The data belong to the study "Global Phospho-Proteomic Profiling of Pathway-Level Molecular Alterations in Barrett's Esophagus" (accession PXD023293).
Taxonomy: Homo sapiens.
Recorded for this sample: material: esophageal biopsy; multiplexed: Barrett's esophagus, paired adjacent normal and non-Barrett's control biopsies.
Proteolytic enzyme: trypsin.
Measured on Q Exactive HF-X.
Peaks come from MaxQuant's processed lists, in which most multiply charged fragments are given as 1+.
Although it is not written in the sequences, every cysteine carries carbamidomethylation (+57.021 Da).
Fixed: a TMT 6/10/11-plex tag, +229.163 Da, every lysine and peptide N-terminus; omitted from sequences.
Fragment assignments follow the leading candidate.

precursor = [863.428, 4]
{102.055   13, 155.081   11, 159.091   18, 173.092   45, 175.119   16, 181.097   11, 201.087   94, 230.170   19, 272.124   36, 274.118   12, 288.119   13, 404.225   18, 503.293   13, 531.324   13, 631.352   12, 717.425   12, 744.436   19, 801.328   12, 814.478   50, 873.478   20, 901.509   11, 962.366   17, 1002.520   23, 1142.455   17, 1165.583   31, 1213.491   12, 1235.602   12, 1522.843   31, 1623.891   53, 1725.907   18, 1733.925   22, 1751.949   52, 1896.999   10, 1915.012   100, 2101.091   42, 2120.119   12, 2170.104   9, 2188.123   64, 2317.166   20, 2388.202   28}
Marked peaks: 175.119 = y1 | 503.293 = y4 | 631.352 = y5 | 744.436 = b6 | 873.478 = b7 | 2188.123 = b21 | 2170.104 = b21-H2O | 102.055 = imm E | 230.170 = cleaved tag
Candidates:
* GLSISGEGGAFEQQAAGAVLDLM[+15.9949]GDEAQNLTR: about even
Measured neutral mass: 3449.683 Da